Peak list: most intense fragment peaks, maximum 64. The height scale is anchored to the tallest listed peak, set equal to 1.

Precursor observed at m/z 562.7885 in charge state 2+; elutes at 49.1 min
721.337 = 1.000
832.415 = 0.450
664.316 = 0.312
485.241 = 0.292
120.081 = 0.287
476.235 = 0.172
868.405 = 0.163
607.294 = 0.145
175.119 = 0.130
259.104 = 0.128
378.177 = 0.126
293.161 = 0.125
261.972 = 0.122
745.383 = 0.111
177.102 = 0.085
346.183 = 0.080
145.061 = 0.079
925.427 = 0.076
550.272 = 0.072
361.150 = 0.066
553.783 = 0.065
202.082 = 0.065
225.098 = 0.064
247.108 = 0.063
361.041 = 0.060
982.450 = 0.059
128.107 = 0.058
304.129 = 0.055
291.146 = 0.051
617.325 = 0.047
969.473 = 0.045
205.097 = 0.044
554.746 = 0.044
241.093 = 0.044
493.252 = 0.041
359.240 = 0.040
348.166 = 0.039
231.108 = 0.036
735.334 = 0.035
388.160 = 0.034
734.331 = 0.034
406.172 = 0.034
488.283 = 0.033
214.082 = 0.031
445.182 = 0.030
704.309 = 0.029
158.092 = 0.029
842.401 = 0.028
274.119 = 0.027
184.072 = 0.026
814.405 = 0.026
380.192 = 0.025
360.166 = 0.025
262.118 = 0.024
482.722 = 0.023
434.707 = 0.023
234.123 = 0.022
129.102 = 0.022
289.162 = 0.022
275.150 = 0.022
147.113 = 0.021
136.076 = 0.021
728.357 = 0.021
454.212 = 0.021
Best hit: (ac)-IHSQEEALR (85%)
Mods: acetylation on the N-terminus
Molecular formula: C47H77N15O17
Mass error: +0.2 ppm
Bond coverage: 7 of 8
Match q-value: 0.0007
Precursor neutral mass: 1123.562 Da
Peak labels: 832.42 = y7 | 485.24 = y8++ | 476.24 = y8-H2O++ | 175.12 = y1 | 293.16 = b2 | 745.38 = y6 | 553.78 = precursor-H2O++ | 128.11 = a1 | 617.33 = y5 | 969.47 = y8 | 359.24 = y3 | 488.28 = y4 | 158.09 = y1-NH3 | 814.41 = y7-H2O | 380.19 = b3 | 275.15 = b2-H2O | 728.36 = y6-NH3

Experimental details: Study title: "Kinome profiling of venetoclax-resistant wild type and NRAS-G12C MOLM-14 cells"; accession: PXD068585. Sample source (organism): Homo sapiens. Sample conditions: strain: MOLM-14; material: cells; genotype: NRAS G12C; extract: multiplexed kinase inhibitor bead enrichment. Digestion: trypsin. Mass spectrometer: Q Exactive HF. Fragmentation method: HCD.